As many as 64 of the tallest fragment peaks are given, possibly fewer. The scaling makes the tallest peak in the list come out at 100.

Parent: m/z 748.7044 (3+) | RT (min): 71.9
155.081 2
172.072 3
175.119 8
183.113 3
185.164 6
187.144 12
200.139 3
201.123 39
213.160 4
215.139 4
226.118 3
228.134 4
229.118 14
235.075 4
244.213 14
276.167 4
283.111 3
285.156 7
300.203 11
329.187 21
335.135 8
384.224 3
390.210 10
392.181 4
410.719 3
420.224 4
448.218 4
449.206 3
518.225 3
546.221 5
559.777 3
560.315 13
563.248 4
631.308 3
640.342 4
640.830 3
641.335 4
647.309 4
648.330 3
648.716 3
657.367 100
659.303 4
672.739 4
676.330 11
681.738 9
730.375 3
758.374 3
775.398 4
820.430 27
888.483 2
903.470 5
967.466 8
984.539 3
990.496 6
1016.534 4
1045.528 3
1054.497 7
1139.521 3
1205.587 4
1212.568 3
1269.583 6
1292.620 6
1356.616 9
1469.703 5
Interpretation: DLYGNIVLSGGTSM[+15.9949]YPGINTR
Probability correct: 99%
Mods: oxidation on M14 | Theoretical neutral mass: 2243.0892 Da | Explained intensity: 78% | Backbone bonds with an ion: 17 of 20
Peak labels:
155.081 2 internal PG
172.072 3 internal GN
175.119 8 y1
183.113 3 none
185.164 6 internal IV-CO
187.144 12 none
200.139 3 internal NI-CO
201.123 39 a2
213.160 4 internal IV
215.139 4 none
226.118 3 none
228.134 4 internal NI
229.118 14 b2
235.075 4 internal SM[+15.9949]
244.213 14 none
276.167 4 y2
283.111 3 none
285.156 7 internal GNI
300.203 11 none
329.187 21 y6 2+
335.135 8 internal YGN
384.224 3 internal GNIV
390.210 10 y3
392.181 4 b3
410.719 3 y7 2+
420.224 4 none
448.218 4 internal LYGN
449.206 3 b4
518.225 3 none
546.221 5 b5-NH3
559.777 3 none
560.315 13 y5
563.248 4 b5
631.308 3 none
640.342 4 y6-NH3
640.830 3 none
641.335 4 none
647.309 4 none
648.330 3 none
648.716 3 none
657.367 100 y6
659.303 4 b6-NH3
672.739 4 none
676.330 11 b6
681.738 9 none
730.375 3 none
758.374 3 b7-NH3
775.398 4 b7
820.430 27 y7
888.483 2 b8
903.470 5 y8-CH4SO
967.466 8 y8
984.539 3 none
990.496 6 y9-CH4SO
1016.534 4 none
1045.528 3 none
1054.497 7 y9
1139.521 3 none
1205.587 4 y12-CH4SO
1212.568 3 y11
1269.583 6 y12
1292.620 6 y13-CH4SO
1356.616 9 y13
1469.703 5 y14

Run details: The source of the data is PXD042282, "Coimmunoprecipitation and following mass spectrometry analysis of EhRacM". Origin (species): Entamoeba histolytica HM-1:IMSS. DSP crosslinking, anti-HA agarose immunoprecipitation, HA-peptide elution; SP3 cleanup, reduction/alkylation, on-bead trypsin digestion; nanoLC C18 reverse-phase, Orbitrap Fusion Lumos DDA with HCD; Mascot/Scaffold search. Experimental condition: strain: HM-1:IMSS; material: trophozoites; genotype: HA-EhRacM overexpression; treatment: DSP crosslinking; medium: BIS medium; extract: anti-HA co-immunoprecipitation eluate. Digestion of the proteins employed trypsin. Recorded on Orbitrap Fusion Lumos.